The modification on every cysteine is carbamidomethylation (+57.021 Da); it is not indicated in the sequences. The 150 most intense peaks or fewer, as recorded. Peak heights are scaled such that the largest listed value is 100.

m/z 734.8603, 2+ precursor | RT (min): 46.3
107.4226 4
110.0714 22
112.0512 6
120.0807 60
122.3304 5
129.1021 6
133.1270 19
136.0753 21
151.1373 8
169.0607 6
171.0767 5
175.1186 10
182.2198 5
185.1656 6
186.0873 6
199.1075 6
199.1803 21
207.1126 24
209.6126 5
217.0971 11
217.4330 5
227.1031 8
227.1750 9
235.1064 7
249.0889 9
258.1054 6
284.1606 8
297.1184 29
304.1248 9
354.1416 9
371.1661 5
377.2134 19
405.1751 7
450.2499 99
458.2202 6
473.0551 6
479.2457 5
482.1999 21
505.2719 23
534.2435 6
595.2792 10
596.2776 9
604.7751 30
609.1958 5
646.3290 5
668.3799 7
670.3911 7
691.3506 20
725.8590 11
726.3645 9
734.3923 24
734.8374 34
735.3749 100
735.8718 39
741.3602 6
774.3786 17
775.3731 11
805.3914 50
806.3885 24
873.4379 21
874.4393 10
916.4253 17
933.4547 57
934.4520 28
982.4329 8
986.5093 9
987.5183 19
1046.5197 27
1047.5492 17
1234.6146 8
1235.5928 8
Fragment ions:
- 175.1186: y1 +R
- 377.2134: y3 +TT
- 505.2719: y4 +Q
- 691.3506: y5 +W
- 805.3914: y6 +N
- 933.4547: y7 +Q
- 1234.6146: y10 +STL
- 235.1064: b2 +FS
- 916.4253: y7-NH3
- 458.2202: y7-H2O++
- 217.0971: b2-H2O
- 304.1248: b3-H2O
- 405.1751: b4-H2O
- 207.1126: a2
- 725.8590: p-H2O++
- 120.0807: Imm-F
- 726.3645: p-H2O++ M+1
- 806.3885: y6 M+1
- 934.4520: y7 M+1
Hits:
1. FSSTLQNWQTTR (very strong, 99%)
Modified residues: none
Chemical formula: C64H97N19O21
Precursor error: -3.1 ppm
Share of listed intensity explained: 33%
Protein match: Exportin-T (XPOT, O43592)
Location: 431-442
Taxon: Homo sapiens
Precursor neutral mass: 1467.706 Da

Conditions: The sample under study is from Homo sapiens. Sample details: strain: HCA2-hTert; material: primary fibroblasts; genotype: ATG5 knockout; treatment: heavy SILAC labeling (13C6 Arg, 13C6 Lys); time: 4 days of labeling; medium: SILAC MEM with 15% dialyzed FBS; setting: confluent quiescent culture; fraction: 7. The fragments were produced by HCD.